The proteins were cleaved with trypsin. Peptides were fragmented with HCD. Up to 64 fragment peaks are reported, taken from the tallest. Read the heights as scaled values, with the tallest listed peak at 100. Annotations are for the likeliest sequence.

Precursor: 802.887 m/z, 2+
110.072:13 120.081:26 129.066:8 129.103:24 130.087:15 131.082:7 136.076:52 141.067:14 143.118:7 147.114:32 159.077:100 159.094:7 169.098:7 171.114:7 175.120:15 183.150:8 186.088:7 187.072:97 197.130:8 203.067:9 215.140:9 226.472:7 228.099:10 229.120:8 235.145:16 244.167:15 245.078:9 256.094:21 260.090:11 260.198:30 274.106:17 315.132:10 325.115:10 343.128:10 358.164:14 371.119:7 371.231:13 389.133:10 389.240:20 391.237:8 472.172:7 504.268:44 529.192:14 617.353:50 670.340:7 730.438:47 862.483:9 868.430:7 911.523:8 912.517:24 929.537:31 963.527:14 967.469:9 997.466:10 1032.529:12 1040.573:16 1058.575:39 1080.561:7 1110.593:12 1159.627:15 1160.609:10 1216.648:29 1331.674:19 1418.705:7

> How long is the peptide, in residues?
Residues: 15.

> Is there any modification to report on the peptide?
Nope.

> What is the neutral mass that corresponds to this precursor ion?
1603.759 Da = 2 × (m/z − 1.00728).

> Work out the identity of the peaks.
y1+ +K at 147.114, y2+ +L at 260.198, y3+ +E at 389.240, y4+ +D at 504.268, y5+ +L at 617.353, y6+ +L at 730.438, y8+ +QA at 929.537, y9+ +E at 1058.575, y10+ +T at 1159.627, y11+ +G at 1216.648, y12+ +D at 1331.674, y13+ +S at 1418.705, b2+ +DA at 187.072, b3+ +S at 274.106, b4+ +D at 389.133, y1-H2O+ at 129.103, y1-NH3+ at 130.087, y3-H2O+ at 371.231, y8-H2O+ at 911.523, y8-NH3+ at 912.517, y9-H2O+ at 1040.573, b3-H2O+ at 256.094, b4-H2O+ at 371.119, b6-H2O+ at 529.192, a2+ at 159.077, internal SD at 203.067, internal LD at 229.120, internal DE at 245.078, internal SDG at 260.090, internal LDE at 358.164

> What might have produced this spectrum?
* DASDGTEQALLDELK - 99%

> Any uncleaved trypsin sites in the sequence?
No, none.

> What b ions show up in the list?
b2, b3 and b4.

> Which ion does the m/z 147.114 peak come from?
The peak at m/z 147.114 comes from y1+, that is, the last residue (K), charge 1+.

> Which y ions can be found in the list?
y1, y2, y3, y4, y5, y6, y8, y9, y10, y11, y12 and y13.